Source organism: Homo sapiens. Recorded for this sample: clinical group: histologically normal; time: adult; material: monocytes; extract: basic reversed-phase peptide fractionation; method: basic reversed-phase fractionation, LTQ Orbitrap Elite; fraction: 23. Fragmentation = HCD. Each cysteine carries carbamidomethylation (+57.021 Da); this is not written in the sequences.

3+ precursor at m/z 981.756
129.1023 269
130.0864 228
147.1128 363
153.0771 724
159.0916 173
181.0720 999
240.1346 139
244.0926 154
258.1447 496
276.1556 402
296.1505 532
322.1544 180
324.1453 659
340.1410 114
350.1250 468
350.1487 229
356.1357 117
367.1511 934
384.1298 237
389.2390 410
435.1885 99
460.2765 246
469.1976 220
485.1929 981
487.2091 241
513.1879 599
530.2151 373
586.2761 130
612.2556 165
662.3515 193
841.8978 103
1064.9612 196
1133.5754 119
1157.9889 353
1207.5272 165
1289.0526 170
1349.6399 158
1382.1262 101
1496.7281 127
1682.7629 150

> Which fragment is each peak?
147.1128  y1
276.1556  y2
389.2390  y3
460.2765  y4
662.3515  y6
1133.5754  y10
1349.6399  y12
1682.7629  y15
841.8978  y15 2+
1064.9612  y19 2+
1157.9889  y21 2+
1207.5272  y22 2+
1289.0526  y23 2+
181.0720  b1
367.1511  b2
530.2151  b3
129.1023  y1-H2O
130.0864  y1-NH3
258.1447  y2-H2O
153.0771  a1
244.0926  GEG internal
322.1544  WY-CO internal
350.1487  WY internal
435.1885  FSEA internal
159.0916  imm W

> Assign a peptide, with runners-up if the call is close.
[Carbamyl]-HWYVGEGMEEGEFSEAREDMAALEK
Est. probability: 0.99
Also possible: none found

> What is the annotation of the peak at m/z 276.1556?
mz=276.1556; ion=y2; description=the last 2 residues (EK), charge 1+

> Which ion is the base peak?
m/z 181.0720 is due to b1, that is, the first residue (H), charge 1+.

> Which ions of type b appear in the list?
b1, b2 and b3.

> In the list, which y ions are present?
y1, y2, y3, y4, y6, y10, y12, y15, y19, y21, y22 and y23.